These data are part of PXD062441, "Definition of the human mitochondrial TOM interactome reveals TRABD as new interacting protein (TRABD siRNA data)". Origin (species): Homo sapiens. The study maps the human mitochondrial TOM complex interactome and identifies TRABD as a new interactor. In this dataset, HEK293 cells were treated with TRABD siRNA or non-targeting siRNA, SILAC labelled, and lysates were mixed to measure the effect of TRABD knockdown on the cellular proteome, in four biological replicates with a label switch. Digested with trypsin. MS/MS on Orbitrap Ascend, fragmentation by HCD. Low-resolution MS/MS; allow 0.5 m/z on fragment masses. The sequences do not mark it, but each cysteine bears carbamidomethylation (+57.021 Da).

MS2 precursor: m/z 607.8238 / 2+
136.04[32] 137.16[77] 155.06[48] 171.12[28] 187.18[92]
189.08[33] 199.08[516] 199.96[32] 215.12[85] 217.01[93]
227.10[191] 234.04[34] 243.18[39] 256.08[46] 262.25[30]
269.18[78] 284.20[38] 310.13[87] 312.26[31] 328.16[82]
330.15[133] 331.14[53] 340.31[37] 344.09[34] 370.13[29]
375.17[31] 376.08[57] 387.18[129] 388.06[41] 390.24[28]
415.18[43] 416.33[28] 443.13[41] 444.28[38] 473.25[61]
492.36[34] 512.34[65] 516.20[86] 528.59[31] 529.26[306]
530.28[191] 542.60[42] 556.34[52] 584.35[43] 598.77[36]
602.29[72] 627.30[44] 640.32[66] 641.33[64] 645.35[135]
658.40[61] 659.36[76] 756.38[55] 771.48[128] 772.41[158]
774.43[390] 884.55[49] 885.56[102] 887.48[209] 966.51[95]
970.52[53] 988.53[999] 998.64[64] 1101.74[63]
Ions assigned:
ion	m/z
y1+ +K[Label:13C(6)15N(2)]	155.06
y2+ +T	256.08
y3+ +M	387.18
y4+ +E	516.20
y5+ +E	645.35
y6+ +E	774.43
y7+ +L	887.48
y8+ +T	988.53
b2+ +LI	227.10
b3+ +T	328.16
y1-H2O+	137.16
y3-NH3+	370.13
y5-H2O+	627.30
y6-H2O+	756.38
y8-H2O+	970.52
b3-H2O+	310.13
a2+	199.08
y3+ isotope	388.06
Rank 1: LITLEEEMTK[Label:13C(6)15N(2)] 99%
Calculated mass: 1213.6355 Da; Mass error: -2.1 ppm; Explained intensity: 52%; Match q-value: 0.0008; Source protein: Protein disulfide-isomerase (P4HB, P07237); Protein positions: 317-326; Protein's organism: Homo sapiens; Precursor neutral mass: 1213.633 Da; Stretches of unproven order: none